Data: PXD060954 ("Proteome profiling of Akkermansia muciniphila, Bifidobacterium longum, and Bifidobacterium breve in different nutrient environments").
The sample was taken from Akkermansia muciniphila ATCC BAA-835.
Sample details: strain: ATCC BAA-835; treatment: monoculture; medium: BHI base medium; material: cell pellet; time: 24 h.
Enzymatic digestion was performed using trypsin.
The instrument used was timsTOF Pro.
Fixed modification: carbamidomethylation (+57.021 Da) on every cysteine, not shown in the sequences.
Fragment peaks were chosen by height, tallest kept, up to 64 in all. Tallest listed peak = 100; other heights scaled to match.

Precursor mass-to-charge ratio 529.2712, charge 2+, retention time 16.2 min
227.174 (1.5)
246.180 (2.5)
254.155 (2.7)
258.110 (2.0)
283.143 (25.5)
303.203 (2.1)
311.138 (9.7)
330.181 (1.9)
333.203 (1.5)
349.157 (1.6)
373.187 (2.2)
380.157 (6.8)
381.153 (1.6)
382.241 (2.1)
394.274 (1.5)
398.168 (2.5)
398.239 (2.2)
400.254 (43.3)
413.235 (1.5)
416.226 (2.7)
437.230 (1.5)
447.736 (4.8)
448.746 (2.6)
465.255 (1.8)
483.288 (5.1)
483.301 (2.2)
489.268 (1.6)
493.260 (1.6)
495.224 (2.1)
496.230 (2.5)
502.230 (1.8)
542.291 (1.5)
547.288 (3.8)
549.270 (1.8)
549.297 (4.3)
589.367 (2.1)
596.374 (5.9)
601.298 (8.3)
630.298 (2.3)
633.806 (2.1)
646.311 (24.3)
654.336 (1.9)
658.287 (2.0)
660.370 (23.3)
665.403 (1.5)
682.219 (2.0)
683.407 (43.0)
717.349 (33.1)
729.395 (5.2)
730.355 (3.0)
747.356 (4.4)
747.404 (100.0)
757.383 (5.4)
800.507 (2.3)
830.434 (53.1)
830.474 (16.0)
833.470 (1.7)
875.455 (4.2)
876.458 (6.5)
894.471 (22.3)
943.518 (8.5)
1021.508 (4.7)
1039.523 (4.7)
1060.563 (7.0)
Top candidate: YFSLM[Oxidation]PGVK
Probability correct: 0.99
Other possibilities: -
PTMs: oxidation on M5 | Monoisotopic mass: 1056.5314 Da | Precursor error: -3.4 ppm | Explained intensity: 60% | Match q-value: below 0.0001 | Source protein: Multifunctional fusion protein (msrB, B2UQK3) | Protein positions: 65-73 | Species: Akkermansia muciniphila | Measured neutral mass: 1056.528 Da
Peak identities:
- 246.180: y2
- 283.143: a2
- 303.203: y3
- 311.138: b2
- 380.157: b3-H2O
- 382.241: y4-H2O
- 398.168: b3
- 400.254: y4
- 447.736: y8²⁺
- 483.288: y5-CH4SO
- 495.224: internal FSLM[Oxidation]
- 547.288: y5
- 596.374: y6-CH4SO
- 658.287: b5
- 660.370: y6
- 683.407: y7-CH4SO
- 729.395: y7-H2O
- 747.404: y7
- 830.474: y8-CH4SO
- 876.458: y8-H2O
- 894.471: y8